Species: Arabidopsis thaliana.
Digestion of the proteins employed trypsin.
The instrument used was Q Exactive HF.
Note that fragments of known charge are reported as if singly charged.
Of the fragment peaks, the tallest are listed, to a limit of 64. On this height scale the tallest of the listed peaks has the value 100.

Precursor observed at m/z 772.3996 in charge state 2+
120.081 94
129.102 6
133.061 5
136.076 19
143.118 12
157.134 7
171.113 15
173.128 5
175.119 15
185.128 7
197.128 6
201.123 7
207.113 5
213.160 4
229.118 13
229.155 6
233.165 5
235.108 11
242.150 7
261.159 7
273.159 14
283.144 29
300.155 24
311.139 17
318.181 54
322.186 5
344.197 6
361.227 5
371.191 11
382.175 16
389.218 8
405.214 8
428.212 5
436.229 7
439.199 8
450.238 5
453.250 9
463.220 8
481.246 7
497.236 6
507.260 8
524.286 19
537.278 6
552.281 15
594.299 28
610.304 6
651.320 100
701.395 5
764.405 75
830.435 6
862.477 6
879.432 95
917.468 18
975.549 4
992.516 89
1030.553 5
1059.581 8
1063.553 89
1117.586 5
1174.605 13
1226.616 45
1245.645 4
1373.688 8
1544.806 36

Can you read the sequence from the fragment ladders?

Neutral precursor mass: 1542.785 Da, from m/z 772.3996 at charge 2+.

Beginning at water plus a proton (19.018), read the y ions from the C-terminus:
y1 175.119: +156.101 = R
y2 322.186: +147.067 = F
y3 436.229: +114.043 = N
y4 537.278: +101.049 = T
y5 594.299: +57.021 = G
y6 651.320: +57.021 = G
y7 764.405: +113.085 = L/I
y8 879.432: +115.027 = D
y9 992.516: +113.084 = L/I
y10 1063.553: +71.037 = A
y11 1226.616: +163.063 = Y
y12 1373.688: +147.072 = F
Going from the last y ion to the whole peptide (MH+): 170.10 = a gap that may be A + V, or G + L/I (this step gives no order)

b series, reading in from the N-terminus, initial value a proton (1.007):
b2 171.113: +170.106 = a gap that may be A + V, or G + L/I (this step gives no order)
b3 318.181: +147.068 = F
b4 481.246: +163.065 = Y
b5 552.281: +71.035 = A

Together the steps give [170.106 Da]FYALDLGGTNFR, with each open stretch written as its mass. Any L could be I.

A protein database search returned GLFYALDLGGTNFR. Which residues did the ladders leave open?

Gap 170.106 -> GL (170.106)
Peptide mass: 1542.783 Da (calculated).

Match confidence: 0.99
Matched peaks: 120.081 = imm(F) | 136.076 = imm(Y) | 143.118 = a2 | 157.134 = int. AL-CO | 171.113 = b2 | 175.119 = y1 | 185.128 = int. AL | 201.123 = int. LD-CO | 207.113 = int. YA-CO | 229.118 = int. LD | 233.165 = int. LF-CO | 235.108 = int. YA | 261.159 = int. LF | 283.144 = int. FY-CO | 300.155 = int. ALD | 311.139 = int. FY | 318.181 = b3 | 322.186 = y2 | 382.175 = int. FYA | 436.229 = y3 | 453.250 = a4 | 463.220 = int. YALD | 481.246 = b4 | 524.286 = a5 | 537.278 = y4 | 552.281 = b5 | 594.299 = y5 | 651.320 = y6 | 764.405 = y7 | 879.432 = y8 | 992.516 = y9 | 1063.553 = y10 | 1226.616 = y11 | 1373.688 = y12